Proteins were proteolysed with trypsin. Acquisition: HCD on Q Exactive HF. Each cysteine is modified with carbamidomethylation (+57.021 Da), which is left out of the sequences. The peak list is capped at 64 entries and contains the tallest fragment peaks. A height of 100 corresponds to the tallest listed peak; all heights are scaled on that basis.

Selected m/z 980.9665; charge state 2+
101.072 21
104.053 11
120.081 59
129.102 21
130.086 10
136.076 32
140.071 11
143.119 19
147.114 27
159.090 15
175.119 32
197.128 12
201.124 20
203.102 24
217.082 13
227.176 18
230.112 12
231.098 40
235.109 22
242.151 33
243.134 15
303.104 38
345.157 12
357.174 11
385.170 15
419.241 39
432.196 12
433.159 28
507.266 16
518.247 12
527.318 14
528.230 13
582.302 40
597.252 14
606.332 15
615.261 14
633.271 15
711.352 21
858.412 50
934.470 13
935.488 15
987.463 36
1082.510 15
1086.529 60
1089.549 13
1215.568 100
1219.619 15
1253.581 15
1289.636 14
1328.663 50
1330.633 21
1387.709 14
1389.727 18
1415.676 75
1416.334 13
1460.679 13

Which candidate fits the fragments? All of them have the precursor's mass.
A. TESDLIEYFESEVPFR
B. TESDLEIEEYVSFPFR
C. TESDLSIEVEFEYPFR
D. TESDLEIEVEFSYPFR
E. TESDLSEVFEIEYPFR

The answer is TESDLSIEVEFEYPFR, option C.

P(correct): 99%
Peak labels: [(175.119, "y1"), (419.241, "y3"), (582.302, "y4"), (711.352, "y5"), (858.412, "y6"), (987.463, "y7"), (1086.529, "y8"), (1215.568, "y9"), (1328.663, "y10"), (1415.676, "y11"), (231.098, "b2"), (433.159, "b4"), (633.271, "b6"), (528.230, "b5-18"), (615.261, "b6-18"), (203.102, "a2"), (201.124, "internal-LS"), (217.082, "internal-ES"), (243.134, "internal-IE"), (120.081, "F immonium"), (136.076, "Y immonium")]